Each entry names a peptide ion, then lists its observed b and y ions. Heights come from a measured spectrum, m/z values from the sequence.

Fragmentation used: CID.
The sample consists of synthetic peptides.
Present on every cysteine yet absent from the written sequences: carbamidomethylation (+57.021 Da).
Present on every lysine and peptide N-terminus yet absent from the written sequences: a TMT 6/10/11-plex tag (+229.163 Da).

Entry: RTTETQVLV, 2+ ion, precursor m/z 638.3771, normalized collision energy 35
231.170 2 y2
359.208 2 b4++
409.732 2 b5++
473.761 64 b6++
487.319 1 b2
523.296 100 b7++
559.345 1 y5
579.838 90 b8++
588.367 12 b3
717.409 4 b4
818.457 2 b5
946.516 13 b6
1045.584 16 b7
1158.668 1 b8

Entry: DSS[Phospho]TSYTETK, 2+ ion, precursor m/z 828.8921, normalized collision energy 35
345.197 57 b1
376.276 31 y1
432.229 18 b2
477.323 63 y2
529.782 5 y7++
599.228 5 b3
606.366 24 y3
700.275 8 b4
707.414 64 y4
787.307 12 b5
870.477 35 y5
950.371 10 b6
957.509 49 y6
1058.557 100 y7
1180.461 14 b8
1225.555 7 y8
1281.509 4 b9
1312.587 23 y9

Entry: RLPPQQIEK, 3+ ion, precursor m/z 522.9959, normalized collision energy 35
347.234 14 b4++
376.276 57 y1
386.271 21 b1
411.263 29 b5++
475.293 86 b6++
486.290 7 y6++
499.355 21 b2
505.318 100 y2
531.835 7 b7++
534.816 57 y7++
596.408 29 b3
618.402 50 y3
746.461 21 y4
821.519 7 b5

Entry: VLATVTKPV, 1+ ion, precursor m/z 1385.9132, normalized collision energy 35
442.323 2 b2
513.360 3 b3
572.397 2 y3
614.407 5 b4
673.445 6 y4
713.476 7 b5
772.513 3 y5
814.524 8 b6
873.561 4 y6
944.598 2 y7
1057.682 6 y8
1171.781 100 b7
1268.834 3 b8

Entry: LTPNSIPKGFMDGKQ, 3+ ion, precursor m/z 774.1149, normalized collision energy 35
343.254 13 b1
444.302 19 b2
504.334 2 y2
541.355 1 b3
561.356 50 y3
655.398 18 b4
676.383 7 y4
683.927 8 b9++
684.889 4 y8++
733.416 100 y9++
742.430 43 b5
757.461 16 b10++
789.958 6 y10++
807.423 6 y5
822.981 7 b11++
833.474 8 y11++
855.514 28 b6
880.495 96 b12++
890.495 4 y12++
909.005 3 b13++
939.021 53 y13++
954.492 4 y6
989.545 28 y14++
1011.513 9 y7
1087.634 3 b14++
1309.824 3 b8
1465.824 11 y9

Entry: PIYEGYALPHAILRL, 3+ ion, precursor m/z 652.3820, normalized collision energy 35
288.203 2 y2
361.737 15 y6++
401.287 14 y3
410.264 49 y7++
440.307 2 b2
502.324 4 y9++
514.371 10 y4
583.856 3 y10++
585.408 31 y5
603.370 10 b3
612.367 11 y11++
676.888 2 y12++
685.869 13 b10++
721.388 9 b11++
722.467 18 y6
732.413 10 b4
777.930 12 b12++
789.434 36 b5
819.520 100 y7
834.472 4 b13++
932.604 5 y8
952.498 13 b6
1003.641 4 y9
1023.535 39 b7
1136.619 33 b8

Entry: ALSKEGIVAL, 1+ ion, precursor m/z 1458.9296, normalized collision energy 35
501.323 1 b3
858.581 14 b4
958.613 5 y7
987.624 37 b5
1044.645 31 b6
1045.646 11 y8
1157.729 84 b7
1158.729 16 y9
1256.798 100 b8
1327.835 71 b9

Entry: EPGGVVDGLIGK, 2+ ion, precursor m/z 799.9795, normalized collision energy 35
359.213 37 b1
376.276 38 y1
416.260 4 y6++
433.297 35 y2
456.266 6 b2
513.287 6 b3
515.329 2 y8++
546.381 19 y3
570.308 11 b4
572.350 5 y10++
620.877 21 y11++
659.465 21 y4
669.377 24 b5
716.487 100 y5
768.445 83 b6
831.514 27 y6
883.472 71 b7
930.582 21 y7
940.494 16 b8
1029.651 8 y8
1053.578 12 b9
1086.672 14 y9
1143.693 5 y10
1166.662 10 b10
1223.683 11 b11
1240.746 61 y11

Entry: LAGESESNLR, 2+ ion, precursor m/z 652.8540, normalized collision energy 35
288.203 6 y2
343.254 44 b1
402.246 5 y3
414.291 33 b2
417.701 2 y7++
446.212 3 y8++
471.313 17 b3
481.731 2 y9++
489.278 74 y4
600.355 72 b4
618.321 10 y5
687.387 27 b5
705.353 70 y6
816.430 89 b6
834.395 12 y7
891.417 54 y8
903.462 19 b7
962.454 100 y9
1017.505 48 b8
1130.589 67 b9